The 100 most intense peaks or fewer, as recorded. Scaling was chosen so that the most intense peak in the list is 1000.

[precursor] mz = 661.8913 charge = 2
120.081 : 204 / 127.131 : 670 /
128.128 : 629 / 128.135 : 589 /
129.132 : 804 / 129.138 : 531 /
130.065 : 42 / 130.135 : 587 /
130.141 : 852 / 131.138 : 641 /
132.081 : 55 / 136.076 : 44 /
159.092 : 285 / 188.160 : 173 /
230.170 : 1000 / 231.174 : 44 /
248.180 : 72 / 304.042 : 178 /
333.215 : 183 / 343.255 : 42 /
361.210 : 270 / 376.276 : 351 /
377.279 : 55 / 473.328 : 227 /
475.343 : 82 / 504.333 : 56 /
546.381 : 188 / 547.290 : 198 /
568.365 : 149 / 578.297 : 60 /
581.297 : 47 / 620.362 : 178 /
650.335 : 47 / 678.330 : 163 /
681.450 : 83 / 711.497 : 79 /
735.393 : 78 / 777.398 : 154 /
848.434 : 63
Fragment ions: 376.276 is y1, 475.343 is y2, 546.381 is y3, 361.210 is b1, 547.290 is b2, 678.330 is b3, 777.398 is b4, 848.434 is b5, 333.215 is a1, 650.335 is a3, 159.092 is Imm-W, 230.170 is whole tag, 127.131 is reporter ion, 128.128 is reporter ion, 128.135 is reporter ion, 129.132 is reporter ion, 129.138 is reporter ion, 130.135 is reporter ion, 130.141 is reporter ion, 131.138 is reporter ion, 231.174 is whole tag iso1, 377.279 is y1 iso1
Ranked matches:
1. [TMT6plex]-MWMVAVK[TMT6plex]: confident, 99%
Elemental formula: C56[13C]8H105N11[15N]2O12S2
Mass error: +1.8 ppm
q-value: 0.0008
Protein match: Acyl-CoA-binding domain-containing protein 5 (Acbd5, Q5XG73)
Order taken from the database: none

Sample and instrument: Species: Mus musculus. Experimental condition: material: liver. The peptides come from proteins digested with trypsin. Instrument for these spectra: Q Exactive HF.